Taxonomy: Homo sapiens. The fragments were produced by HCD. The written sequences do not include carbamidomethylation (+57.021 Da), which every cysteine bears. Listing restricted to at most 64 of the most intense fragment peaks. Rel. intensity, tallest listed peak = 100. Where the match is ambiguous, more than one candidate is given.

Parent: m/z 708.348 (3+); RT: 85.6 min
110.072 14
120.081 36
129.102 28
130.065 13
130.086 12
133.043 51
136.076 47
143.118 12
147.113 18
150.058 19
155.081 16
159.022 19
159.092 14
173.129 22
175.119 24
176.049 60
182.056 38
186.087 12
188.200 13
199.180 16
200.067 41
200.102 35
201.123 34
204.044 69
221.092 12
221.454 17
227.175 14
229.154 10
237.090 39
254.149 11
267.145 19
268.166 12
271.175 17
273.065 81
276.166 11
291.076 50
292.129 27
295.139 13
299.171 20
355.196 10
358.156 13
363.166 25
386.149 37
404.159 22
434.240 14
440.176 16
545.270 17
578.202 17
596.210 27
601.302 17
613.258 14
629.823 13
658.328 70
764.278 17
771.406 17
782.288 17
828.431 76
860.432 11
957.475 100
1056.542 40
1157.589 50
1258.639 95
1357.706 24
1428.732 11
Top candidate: [Carbamyl]-CSLYGAAVTTVEGIGSTHTR, probability 99%
Modified residues: carbamylation on the N-terminus; Bond coverage: 15 of 19; Protein match: Aldehyde oxidase (AOX1, Q06278); Neutral mass: 2122.022 Da
Fragment assignments: 175.119: y1; 276.166: y2; 601.302: y5; 658.328: y6; 771.406: y7; 828.431: y8; 957.475: y9; 1056.542: y10; 1157.589: y11; 1258.639: y12; 629.823: y12 2+; 1357.706: y13; 1428.732: y14; 860.432: y17 2+; 204.044: b1; 291.076: b2; 404.159: b3; 273.065: b2-H2O; 386.149: b3-H2O; 176.049: a1; 173.129: int SL-CO; 200.102: int GAA; 201.123: int SL; 221.092: int YG; 292.129: int YGA; 299.171: int GAAV; 363.166: int YGAA; 110.072: imm(H); 133.043: imm(C(cam)); 136.076: imm(Y)